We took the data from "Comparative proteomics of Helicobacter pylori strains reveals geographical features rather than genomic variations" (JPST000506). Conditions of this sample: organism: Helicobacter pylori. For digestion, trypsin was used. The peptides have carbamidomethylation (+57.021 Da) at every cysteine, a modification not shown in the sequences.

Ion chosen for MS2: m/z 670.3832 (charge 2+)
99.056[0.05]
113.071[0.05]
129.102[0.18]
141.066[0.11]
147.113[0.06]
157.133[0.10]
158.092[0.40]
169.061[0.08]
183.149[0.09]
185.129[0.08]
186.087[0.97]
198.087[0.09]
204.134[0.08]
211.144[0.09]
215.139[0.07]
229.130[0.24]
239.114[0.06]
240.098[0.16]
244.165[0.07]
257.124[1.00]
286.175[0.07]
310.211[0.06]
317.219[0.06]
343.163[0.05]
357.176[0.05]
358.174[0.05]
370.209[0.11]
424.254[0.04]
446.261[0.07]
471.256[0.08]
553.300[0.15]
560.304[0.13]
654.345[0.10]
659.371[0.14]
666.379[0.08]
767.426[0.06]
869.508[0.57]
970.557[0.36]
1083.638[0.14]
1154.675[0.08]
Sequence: NAAITPIVNEIGK (secure)
Mods: none; Formula: C59H102N16O19; Theoretical neutral mass: 1338.7507 Da; Mass error: +0.8 ppm; Intensity explained: 91%; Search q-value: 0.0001; Neutral mass: 1338.752 Da
Assignments: y1-H2O 129.102 | y1 147.113 | int AI-CO 157.133 | a2 158.092 | b2-NH3 169.061 | int PI-CO 183.149 | int AI 185.129 | b2 186.087 | y2 204.134 | int PI 211.144 | int IT 215.139 | a3 229.130 | b3-H2O 239.114 | b3-NH3 240.098 | b3 257.124 | int AIT 286.175 | int PIV 310.211 | y3 317.219 | int VNE 343.163 | int NEI 357.176 | b4 370.209 | int PIVN 424.254 | y4 446.261 | b5 471.256 | int PIVNE 553.300 | y5 560.304 | y6 659.371 | int PIVNEI 666.379 | y8 869.508 | y9 970.557 | y10 1083.638 | y11 1154.675